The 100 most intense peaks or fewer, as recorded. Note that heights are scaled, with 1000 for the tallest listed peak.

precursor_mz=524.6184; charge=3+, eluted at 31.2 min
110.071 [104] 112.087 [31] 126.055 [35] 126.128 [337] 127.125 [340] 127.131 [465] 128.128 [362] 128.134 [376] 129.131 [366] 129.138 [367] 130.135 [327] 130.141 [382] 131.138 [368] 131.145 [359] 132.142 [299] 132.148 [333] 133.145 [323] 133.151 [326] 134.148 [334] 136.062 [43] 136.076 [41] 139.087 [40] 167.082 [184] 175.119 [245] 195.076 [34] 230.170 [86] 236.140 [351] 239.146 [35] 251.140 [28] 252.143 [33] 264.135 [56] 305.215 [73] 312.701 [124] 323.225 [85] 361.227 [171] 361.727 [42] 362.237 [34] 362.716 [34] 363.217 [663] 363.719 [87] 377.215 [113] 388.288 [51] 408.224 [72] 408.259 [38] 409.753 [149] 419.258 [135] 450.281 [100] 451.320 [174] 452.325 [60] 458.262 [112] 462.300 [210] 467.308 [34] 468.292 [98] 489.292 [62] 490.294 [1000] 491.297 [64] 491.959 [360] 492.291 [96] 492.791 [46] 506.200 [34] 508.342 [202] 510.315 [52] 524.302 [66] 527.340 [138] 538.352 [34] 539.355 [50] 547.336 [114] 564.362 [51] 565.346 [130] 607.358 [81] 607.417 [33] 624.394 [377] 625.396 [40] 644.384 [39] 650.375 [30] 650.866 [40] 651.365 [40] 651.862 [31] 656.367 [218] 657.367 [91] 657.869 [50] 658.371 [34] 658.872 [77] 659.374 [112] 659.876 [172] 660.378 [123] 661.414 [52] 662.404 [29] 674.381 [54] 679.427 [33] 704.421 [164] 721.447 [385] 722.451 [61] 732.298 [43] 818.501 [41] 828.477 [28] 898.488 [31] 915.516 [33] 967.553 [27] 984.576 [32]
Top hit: (tmtpro)-GGAPS(ph)PPPPVRR, probability 99%
Mass error: +1.8 ppm | Protein match: TBC1 domain family member 10B (TBC1D10B, Q4KMP7) | Taxon: Homo sapiens | Termini: one end was not made by the enzyme | Stretches of unproven order: P4-S5, P9-R11
Identified fragments:
m/z 175.12: y1
m/z 527.34: y4
m/z 624.39: y5
m/z 312.70: y5(2+)
m/z 721.45: y6
m/z 361.23: y6(2+)
m/z 818.50: y7
m/z 409.75: y7(2+)
m/z 362.24: b1
m/z 419.26: b2
m/z 490.29: b3
m/z 510.32: y4-NH3
m/z 704.42: y6-NH3
m/z 984.58: y9-H3PO4
m/z 656.37: b5-H3PO4
m/z 650.38: b11-H3PO4(2+)
m/z 462.30: a3
m/z 491.96: parent-H3PO4(3+)
m/z 450.28: internal PPVR
m/z 547.34: internal PPPVR
m/z 644.38: internal PPPPVR
m/z 112.09: immonium R-NH3
m/z 305.22: tag ion
m/z 126.13: reporter ion
m/z 127.13: reporter ion
m/z 127.13: reporter ion
m/z 128.13: reporter ion
m/z 128.13: reporter ion
m/z 129.13: reporter ion
m/z 129.14: reporter ion
m/z 130.14: reporter ion
m/z 130.14: reporter ion
m/z 131.14: reporter ion
m/z 131.15: reporter ion
m/z 132.14: reporter ion
m/z 132.15: reporter ion
m/z 133.15: reporter ion
m/z 133.15: reporter ion
m/z 134.15: reporter ion
m/z 361.73: y6(2+)+i
m/z 491.30: b3+i
m/z 492.29: parent-H3PO4(3+)+i
m/z 625.40: y5+i
m/z 657.37: b5-H3PO4+i
m/z 658.37: b5-H3PO4+2i
m/z 722.45: y6+i

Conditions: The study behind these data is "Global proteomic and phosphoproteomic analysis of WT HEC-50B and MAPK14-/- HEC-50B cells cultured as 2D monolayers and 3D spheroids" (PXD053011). Origin (species): Homo sapiens. Proteolytic enzyme: trypsin. The mass spectrometer used was Orbitrap Exploris 480, with HCD as the fragmentation method.